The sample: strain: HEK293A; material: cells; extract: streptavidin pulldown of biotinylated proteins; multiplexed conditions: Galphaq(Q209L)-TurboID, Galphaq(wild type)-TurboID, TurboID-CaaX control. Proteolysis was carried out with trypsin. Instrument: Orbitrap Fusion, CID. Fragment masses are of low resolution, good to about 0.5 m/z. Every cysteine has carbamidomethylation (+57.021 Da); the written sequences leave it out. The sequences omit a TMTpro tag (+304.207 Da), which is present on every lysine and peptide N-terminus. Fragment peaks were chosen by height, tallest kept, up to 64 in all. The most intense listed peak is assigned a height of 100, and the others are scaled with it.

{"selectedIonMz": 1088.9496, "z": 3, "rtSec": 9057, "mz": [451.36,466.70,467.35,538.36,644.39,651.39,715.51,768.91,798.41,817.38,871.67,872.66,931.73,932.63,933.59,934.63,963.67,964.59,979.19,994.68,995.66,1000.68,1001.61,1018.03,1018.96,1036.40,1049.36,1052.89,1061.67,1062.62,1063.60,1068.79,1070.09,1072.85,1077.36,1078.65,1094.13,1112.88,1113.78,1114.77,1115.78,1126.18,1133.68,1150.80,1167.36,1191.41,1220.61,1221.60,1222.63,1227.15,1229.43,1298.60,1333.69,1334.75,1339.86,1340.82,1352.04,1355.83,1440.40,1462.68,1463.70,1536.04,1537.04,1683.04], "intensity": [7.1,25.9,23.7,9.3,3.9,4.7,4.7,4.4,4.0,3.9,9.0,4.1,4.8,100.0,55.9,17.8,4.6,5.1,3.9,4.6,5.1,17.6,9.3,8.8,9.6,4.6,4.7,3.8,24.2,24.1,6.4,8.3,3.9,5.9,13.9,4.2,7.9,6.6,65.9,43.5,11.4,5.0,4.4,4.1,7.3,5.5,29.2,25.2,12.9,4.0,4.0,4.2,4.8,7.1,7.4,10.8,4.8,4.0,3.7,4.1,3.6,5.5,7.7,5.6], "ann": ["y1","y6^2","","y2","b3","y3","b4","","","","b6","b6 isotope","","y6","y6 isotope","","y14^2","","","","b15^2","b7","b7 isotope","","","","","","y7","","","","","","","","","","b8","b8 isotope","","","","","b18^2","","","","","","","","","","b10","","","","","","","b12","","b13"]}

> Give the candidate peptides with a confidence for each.
LLLAGVEIPEPVFFCTIEPPSLSK
Match probability: 99%

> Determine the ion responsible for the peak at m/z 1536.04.
What appears at m/z 1536.04 is b12, namely the first 12 residues (LLLAGVEIPEPV), charge 1+.